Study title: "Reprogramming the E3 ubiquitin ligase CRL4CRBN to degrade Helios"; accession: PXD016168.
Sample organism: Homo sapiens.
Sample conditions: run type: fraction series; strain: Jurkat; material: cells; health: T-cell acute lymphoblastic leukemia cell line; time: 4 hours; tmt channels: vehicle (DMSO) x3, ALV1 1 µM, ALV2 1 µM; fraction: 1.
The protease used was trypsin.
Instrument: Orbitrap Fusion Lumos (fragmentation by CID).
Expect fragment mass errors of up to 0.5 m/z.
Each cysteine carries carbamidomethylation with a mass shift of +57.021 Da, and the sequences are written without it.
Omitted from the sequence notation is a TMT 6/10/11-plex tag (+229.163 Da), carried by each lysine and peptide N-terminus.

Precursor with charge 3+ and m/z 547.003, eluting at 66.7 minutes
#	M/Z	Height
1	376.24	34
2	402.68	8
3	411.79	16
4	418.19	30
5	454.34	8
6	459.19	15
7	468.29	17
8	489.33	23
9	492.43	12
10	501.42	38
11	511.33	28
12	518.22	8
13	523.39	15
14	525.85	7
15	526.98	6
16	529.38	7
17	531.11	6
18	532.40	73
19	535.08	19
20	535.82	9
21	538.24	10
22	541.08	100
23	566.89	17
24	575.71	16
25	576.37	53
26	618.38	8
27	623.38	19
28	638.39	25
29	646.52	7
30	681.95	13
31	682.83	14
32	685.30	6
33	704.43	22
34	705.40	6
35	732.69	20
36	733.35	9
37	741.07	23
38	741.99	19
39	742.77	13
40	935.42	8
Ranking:
- IAHSPSLQSLK [high, 99%]
Elemental formula: C68[13C]8H129N17[15N]2O20; Bond coverage: 6 of 10; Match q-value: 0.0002; From protein: RNA exonuclease 1 homolog (REXO1, Q8N1G1); Location: 791-801; Species: Homo sapiens; Measured neutral mass: 1637.987 Da; Residues whose order the peaks leave open: I1-S4, P5-S6
Assignments: 376.24 (y1), 402.68 (b6-H2O^2), 411.79 (b6^2), 468.29 (b7^2), 489.33 (y2), 492.43 (y7-H2O^2), 501.42 (y7^2), 523.39 (b8-H2O^2 or a3), 532.40 (b8^2), 535.82 (y8-H2O^2), 541.08 (precursor-H2O^3), 566.89 (b9-H2O^2), 575.71 (b9^2), 576.37 (y3), 623.38 (b10-H2O^2), 638.39 (b4), 704.43 (y4), 705.40 (y4 M+1), 935.42 (b7)